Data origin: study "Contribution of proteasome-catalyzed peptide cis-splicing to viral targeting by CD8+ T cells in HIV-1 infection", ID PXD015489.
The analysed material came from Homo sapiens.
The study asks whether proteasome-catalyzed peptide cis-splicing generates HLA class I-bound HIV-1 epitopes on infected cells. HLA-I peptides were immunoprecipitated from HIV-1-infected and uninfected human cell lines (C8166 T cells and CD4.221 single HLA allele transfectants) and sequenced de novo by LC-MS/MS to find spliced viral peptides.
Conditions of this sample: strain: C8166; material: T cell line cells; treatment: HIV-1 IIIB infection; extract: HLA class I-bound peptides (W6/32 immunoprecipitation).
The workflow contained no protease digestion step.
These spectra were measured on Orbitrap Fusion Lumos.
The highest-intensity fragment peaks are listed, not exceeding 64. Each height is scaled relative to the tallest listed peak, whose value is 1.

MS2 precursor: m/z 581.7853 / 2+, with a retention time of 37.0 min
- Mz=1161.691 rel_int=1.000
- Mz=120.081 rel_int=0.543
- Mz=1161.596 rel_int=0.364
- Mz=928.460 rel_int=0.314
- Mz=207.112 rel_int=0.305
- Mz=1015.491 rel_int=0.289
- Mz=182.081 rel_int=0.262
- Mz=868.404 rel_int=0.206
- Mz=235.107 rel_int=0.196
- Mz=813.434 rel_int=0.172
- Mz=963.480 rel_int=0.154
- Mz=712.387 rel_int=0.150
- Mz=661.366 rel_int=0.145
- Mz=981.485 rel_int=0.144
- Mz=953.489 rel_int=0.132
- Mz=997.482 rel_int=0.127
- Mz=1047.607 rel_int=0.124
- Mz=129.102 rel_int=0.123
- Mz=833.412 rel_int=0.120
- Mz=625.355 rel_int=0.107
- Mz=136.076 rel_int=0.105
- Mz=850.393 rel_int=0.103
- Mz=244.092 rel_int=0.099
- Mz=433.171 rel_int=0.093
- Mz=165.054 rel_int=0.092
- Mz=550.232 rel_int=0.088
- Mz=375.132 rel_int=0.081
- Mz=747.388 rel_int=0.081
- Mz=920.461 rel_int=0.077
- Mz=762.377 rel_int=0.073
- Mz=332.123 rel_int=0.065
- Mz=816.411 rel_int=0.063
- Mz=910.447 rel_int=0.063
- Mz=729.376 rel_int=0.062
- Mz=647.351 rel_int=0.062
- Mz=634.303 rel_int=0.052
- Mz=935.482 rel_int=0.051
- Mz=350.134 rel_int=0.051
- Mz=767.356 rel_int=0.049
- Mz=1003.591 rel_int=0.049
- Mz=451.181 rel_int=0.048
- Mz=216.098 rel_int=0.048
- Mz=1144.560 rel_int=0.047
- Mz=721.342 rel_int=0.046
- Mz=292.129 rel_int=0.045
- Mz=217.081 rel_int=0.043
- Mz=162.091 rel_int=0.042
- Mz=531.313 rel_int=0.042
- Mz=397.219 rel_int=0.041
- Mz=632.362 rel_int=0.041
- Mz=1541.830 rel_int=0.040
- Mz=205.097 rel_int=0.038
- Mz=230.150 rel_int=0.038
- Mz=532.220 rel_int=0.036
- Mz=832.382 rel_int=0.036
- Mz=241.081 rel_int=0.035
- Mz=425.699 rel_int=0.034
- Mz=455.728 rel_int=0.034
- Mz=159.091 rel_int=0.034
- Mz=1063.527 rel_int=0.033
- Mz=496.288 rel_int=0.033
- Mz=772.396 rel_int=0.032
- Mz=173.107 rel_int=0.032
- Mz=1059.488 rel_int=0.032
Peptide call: FSDTSTKTLY, 99%
Modifications: none; Chemical formula: C52H79N11O19; Error: +0.6 ppm; Explained intensity: 52%; Backbone bonds with an ion: 8 of 9; Order not fixed by the main ion series: T6-K7
Annotation: 182.081 y1; 625.355 y5; 712.387 y6; 813.434 y7; 928.460 y8; 1015.491 y9; 235.107 b2; 350.134 b3; 451.181 b4; 767.356 b7; 868.404 b8; 981.485 b9; 910.447 y8-H2O; 455.728 y8-H2O^2; 997.482 y9-H2O; 332.123 b3-H2O; 433.171 b4-H2O; 850.393 b8-H2O; 425.699 b8-H2O^2; 963.480 b9-H2O; 207.112 a2; 953.489 a9; 217.081 internal DT; 230.150 internal TK; 120.081 immonium F; 136.076 immonium Y